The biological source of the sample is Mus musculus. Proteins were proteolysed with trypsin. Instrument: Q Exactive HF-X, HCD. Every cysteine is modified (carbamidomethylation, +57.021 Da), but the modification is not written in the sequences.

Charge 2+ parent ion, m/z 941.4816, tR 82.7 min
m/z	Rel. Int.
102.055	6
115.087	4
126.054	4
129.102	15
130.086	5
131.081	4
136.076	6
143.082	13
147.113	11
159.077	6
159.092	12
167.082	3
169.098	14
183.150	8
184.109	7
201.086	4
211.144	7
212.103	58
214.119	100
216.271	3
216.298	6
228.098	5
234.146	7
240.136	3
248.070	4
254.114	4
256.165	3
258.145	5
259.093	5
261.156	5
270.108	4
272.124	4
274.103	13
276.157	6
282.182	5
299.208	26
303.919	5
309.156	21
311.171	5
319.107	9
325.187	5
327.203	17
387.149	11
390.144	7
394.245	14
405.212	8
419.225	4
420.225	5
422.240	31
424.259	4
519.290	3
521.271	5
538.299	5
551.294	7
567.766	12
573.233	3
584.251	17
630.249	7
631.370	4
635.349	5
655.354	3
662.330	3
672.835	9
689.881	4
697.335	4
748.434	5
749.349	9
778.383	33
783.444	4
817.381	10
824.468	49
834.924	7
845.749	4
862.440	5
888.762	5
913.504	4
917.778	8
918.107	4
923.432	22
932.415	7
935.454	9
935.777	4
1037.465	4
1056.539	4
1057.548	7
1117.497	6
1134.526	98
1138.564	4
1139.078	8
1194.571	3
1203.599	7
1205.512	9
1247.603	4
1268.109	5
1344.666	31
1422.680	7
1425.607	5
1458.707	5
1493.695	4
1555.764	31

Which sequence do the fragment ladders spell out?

The neutral mass is 1880.949 Da for the 2+ precursor at m/z 941.4816.

y ladder, starting at 19.018 for water plus a proton, read from the C-terminus:
y1 147.113: +128.095 = K
y2 261.156: +114.043 = N
y4 584.251: +323.095 = a gap consistent with C(+57.02) + Y
y5 697.335: +113.084 = L/I
y7 923.432: +226.097 = a gap consistent with E + P
y8 1037.465: +114.033 = N
y9 1134.526: +97.061 = P
y10 1247.603: +113.077 = L/I
y11 1344.666: +97.063 = P
y12 1458.707: +114.041 = N
y13 1555.764: +97.057 = P
End of the y ladder to MH+: 326.19 = a gap that this step does not resolve

b series, read from the N-terminus, beginning at a proton (1.007):
b2 143.082: +142.075 = perhaps A + A
b3 214.119: +71.037 = A
b4 327.203: +113.084 = L/I
b5 424.259: +97.056 = P
b6 538.299: +114.040 = N
b7 635.349: +97.050 = P
b8 748.434: +113.085 = L/I

The steps fix [gap 142.075]ALPNPLPN[gap 226.097]L[gap 323.095]NK, where a mass stands for residues that they leave open. Mass does not tell L from I, so L stands for either.

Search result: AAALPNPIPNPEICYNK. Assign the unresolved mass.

142.075 = AA (calculated 142.074)
226.097 = PE (calculated 226.095)
323.095 = C(cam)Y (calculated 323.094)
The peptide's calculated mass is 1880.945 Da.

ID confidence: 0.99
Peaks accounted for: b3 = 214.12, y9 = 1134.53, int(PN) = 212.10, y13^2+ = 778.38, int(LPNP) = 422.24, y13 = 1555.76, y11 = 1344.67, a4 = 299.21, y7 = 923.43, int(PNP) = 309.16, y4 = 584.25, b4 = 327.20, y1-18 = 129.10, b2 = 143.08, y9^2+ = 567.77, y1 = 147.11, y11^2+ = 672.84, int(LP-28) = 183.15, int(LP) = 211.14, int(PN-28) = 184.11, y14^2+ = 834.92, imm Y = 136.08, imm E = 102.06, y9-17 = 1117.50, b8 = 748.43, y1-17 = 130.09, b6-17 = 521.27, int(LPN) = 325.19, b7 = 635.35, b6 = 538.30, int(ALP) = 282.18, y2 = 261.16, y12 = 1458.71, y5 = 697.34, a2 = 115.09, y8 = 1037.47, y10 = 1247.60, b5 = 424.26, int(PNPIP) = 519.29, int(AAL) = 256.17